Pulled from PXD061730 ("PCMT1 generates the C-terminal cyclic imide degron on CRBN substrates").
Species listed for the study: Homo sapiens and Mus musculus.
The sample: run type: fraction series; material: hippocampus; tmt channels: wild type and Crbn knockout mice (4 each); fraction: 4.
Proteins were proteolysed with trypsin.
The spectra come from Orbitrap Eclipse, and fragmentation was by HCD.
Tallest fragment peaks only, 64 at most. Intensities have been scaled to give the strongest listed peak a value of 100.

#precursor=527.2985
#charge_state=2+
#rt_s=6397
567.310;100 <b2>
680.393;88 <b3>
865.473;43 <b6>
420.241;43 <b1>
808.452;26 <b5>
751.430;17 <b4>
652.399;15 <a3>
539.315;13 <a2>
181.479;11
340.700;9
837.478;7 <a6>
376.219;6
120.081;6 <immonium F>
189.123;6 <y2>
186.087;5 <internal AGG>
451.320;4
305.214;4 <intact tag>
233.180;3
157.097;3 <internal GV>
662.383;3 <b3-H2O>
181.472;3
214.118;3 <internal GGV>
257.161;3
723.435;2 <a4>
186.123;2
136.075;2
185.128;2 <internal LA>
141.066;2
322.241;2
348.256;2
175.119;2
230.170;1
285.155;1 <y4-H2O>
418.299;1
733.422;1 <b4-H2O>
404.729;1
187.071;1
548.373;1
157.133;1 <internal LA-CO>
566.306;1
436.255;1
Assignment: [TMTpro]-DFLAGGVA - very strong
Calculated monoisotopic mass: 1052.5827 Da
Cleavages seen: 6 of 7
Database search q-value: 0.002
Peptide ends: one end was not made by the enzyme
Stretches of unproven order: V7-A8